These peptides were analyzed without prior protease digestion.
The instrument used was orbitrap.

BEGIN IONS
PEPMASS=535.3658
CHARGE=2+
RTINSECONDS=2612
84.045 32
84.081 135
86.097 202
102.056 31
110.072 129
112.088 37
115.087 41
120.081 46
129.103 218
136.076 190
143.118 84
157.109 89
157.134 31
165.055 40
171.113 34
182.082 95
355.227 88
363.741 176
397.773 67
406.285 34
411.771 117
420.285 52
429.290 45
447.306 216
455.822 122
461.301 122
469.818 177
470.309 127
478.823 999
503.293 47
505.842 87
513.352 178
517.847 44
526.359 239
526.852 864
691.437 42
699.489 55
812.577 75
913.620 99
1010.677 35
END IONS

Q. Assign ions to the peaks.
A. precursor-NH3++ (526.852); precursor-H2O++ (526.359); immonium L/I (86.097); b8++ (469.818); b6++ (363.741); immonium K-NH3 (84.081); b8-NH3++ (461.301); b7-NH3++ (411.771); y8 (913.620); b6-NH3++ (355.227); y7 (812.577); y6 (699.489); b7++ (420.285); immonium R-NH3 (112.088)

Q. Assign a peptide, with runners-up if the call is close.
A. RTIAKRLVL
P(correct): 0.99

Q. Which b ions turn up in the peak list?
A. b6, b7 and b8.

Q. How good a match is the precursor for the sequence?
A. Error in ppm: +3.6 (calculated m/z 535.3639).

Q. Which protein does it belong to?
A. Ribonuclease P protein subunit p21 (RPP21, Q9H633), residues 43 to 51.